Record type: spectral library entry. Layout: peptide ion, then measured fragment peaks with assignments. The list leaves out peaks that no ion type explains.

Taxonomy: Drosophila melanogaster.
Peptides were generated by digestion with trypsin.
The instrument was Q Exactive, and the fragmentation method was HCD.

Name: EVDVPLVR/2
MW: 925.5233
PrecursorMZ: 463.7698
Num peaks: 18
102.055 9 a1
112.087 3 imm. R-17
158.092 5 y1-17
175.119 41 y1
201.123 42 a2
211.107 17 b2-18
229.117 4 b2
242.665 12 y4^2+
257.160 6 y2-17
274.187 5 y2
310.212 4 int. VPL
326.134 18 b3-18
344.144 3 b3
387.273 6 y3
467.297 10 y4-17
484.323 100 y4
583.391 19 y5
698.419 28 y6
Est. probability: 0.99

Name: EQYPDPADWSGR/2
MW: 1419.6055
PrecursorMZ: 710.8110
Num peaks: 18
101.071 18 imm. Q
102.055 21 a1
136.076 96 imm. Y
159.092 9 imm. W
175.119 16 y1
240.098 41 b2-18
241.081 11 b2-17
258.109 48 b2
319.172 6 y3
376.149 8 int. YPD
394.688 17 y7^2+
500.729 7 y9^2+
505.251 28 y4
620.278 8 y5
788.368 100 y7
903.396 10 y8
1000.448 43 y9
1163.505 10 y10
Est. probability: 0.99

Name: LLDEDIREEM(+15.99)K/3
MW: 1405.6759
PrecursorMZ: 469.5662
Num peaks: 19
102.055 13 imm. E
104.053 31 imm. M
112.087 7 imm. R-17
129.102 91 y1-18
130.086 34 y1-17
147.113 46 y1
199.180 100 a2
227.175 16 b2
230.150 13 y2-64
294.148 12 y2
379.210 39 y6-64^2+
411.212 17 y6^2+
501.245 8 y8-64^2+
533.247 10 y8^2+
558.761 30 y9-64^2+
590.762 21 y9^2+
615.303 20 y10-64^2+
647.300 9 y10^2+
647.804 9 y10^2+ iso1
Est. probability: 0.99

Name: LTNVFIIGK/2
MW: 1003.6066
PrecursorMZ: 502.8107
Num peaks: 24
120.081 100 imm. F
129.102 32 y1-18
130.086 8 y1-17
147.113 16 y1
186.124 16 y2-18
187.109 4 y2-17
187.144 30 a2
197.128 8 b2-18
204.134 26 y2
215.139 14 b2
311.171 5 b3-18
315.167 8 int. TNV
317.218 29 y3
329.181 6 b3
360.227 4 int. VFI
361.187 24 int. NVF
430.302 11 y4
462.233 5 int. TNVF
474.271 9 int. NVFI
575.317 5 b5
577.370 15 y5
676.438 7 y6
790.482 14 y7
891.530 10 y8
Est. probability: 0.99